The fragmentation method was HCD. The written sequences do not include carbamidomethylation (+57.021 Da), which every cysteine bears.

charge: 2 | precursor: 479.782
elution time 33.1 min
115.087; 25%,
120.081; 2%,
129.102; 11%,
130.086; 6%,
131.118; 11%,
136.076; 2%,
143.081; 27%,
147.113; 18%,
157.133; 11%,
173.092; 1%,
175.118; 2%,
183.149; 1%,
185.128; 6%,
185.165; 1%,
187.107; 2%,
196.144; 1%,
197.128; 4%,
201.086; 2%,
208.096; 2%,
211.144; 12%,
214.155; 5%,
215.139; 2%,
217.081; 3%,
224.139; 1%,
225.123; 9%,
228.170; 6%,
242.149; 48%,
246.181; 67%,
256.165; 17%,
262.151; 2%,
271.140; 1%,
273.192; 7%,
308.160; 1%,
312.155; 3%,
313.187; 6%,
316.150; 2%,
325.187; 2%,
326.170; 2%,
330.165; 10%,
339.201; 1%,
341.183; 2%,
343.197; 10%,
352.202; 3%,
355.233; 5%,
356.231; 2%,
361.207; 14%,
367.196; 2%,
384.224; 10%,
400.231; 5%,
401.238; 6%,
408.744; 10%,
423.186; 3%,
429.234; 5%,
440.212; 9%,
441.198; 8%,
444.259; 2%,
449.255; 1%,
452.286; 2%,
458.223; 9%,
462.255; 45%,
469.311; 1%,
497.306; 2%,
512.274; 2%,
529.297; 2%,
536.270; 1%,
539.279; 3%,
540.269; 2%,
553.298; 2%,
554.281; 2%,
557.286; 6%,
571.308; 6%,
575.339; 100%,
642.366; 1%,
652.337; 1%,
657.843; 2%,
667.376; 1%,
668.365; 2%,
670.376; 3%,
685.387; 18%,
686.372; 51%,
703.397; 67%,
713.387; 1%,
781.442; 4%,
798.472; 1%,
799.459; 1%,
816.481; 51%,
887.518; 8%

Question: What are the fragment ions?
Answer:
  147.113 y1
  246.181 y2
  361.207 y3
  462.255 y4
  575.339 y5
  703.397 y6
  352.202 y6++
  816.481 y7
  408.744 y7++
  887.518 y8
  444.259 y8++
  143.081 b2
  256.165 b3
  384.224 b4
  497.306 b5
  713.387 b7
  129.102 y1-H2O
  130.086 y1-NH3
  343.197 y3-H2O
  685.387 y6-H2O
  686.372 y6-NH3
  798.472 y7-H2O
  799.459 y7-NH3
  400.231 y7-NH3++
  367.196 b4-NH3
  115.087 a2
  228.170 a3
  356.231 a4
  469.311 a5
  157.133 internal AL-CO
  185.128 internal AL
  197.128 internal IT-H2O
  214.155 internal LQ-CO
  215.139 internal IT
  217.081 internal TD
  242.149 internal LQ
  312.155 internal ITD-H2O
  313.187 internal ALQ
  316.150 internal TDV
  330.165 internal ITD
  355.233 internal LQI
  429.234 internal ITDV
  458.223 internal QITD

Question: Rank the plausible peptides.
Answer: AALQITDVK
Reliability: 0.99